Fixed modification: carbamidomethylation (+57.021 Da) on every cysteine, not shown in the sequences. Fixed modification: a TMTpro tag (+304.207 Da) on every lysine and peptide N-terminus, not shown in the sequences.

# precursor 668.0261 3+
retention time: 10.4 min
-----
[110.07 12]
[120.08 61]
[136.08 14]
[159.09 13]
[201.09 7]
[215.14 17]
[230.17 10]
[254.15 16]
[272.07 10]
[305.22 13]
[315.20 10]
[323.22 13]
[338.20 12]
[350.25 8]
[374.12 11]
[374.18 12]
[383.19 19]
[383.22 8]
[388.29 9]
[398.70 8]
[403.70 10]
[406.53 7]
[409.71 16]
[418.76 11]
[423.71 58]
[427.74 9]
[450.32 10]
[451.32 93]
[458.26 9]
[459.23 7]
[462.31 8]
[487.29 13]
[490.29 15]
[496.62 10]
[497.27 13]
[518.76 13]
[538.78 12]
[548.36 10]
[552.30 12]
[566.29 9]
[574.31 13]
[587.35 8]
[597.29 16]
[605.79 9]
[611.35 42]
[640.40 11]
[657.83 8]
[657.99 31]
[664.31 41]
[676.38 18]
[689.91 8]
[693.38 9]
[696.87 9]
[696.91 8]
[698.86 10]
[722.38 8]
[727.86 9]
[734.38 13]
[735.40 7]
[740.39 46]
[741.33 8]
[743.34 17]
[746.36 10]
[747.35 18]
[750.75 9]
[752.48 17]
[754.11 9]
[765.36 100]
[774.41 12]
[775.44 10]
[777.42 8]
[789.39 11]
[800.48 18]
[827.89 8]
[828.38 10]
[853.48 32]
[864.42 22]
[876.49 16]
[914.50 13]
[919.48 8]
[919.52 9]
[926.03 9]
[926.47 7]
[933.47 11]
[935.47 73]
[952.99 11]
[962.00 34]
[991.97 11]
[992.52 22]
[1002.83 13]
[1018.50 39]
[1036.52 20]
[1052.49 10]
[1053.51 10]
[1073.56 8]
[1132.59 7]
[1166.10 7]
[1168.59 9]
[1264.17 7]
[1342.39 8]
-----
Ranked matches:
* DEDTVATLLECK - 0.99
Calculated mass: 2001.0586 Da | Matched intensity: 34% | Bonds covered: 9 of 11 | From protein: 2',3'-cyclic-nucleotide 3'-phosphodiesterase (CNP, P09543) | Protein positions: 39-50 | Organism: Homo sapiens | Measured neutral mass: 2001.056 Da | Specificity: one end was not made by the enzyme | Residues whose order the peaks leave open: D1-D3
Identified fragments:
451.32	y1
611.35	y2
740.39	y3
853.48	y4
664.31	b3
765.36	b4
864.42	b5
935.47	b6
1036.52	b7
722.38	y3-H2O
747.35	b4-H2O
1018.50	b7-H2O
305.22	whole tag

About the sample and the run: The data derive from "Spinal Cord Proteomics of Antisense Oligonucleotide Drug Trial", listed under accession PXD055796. In terms of species, the sample is from Homo sapiens. The sample: run type: fraction series; material: spinal cord tissue; extract: high-pH reversed-phase peptide fraction; fraction: 60. Enzyme: trypsin. Acquisition details: instrument Orbitrap Astral, fragmentation HCD.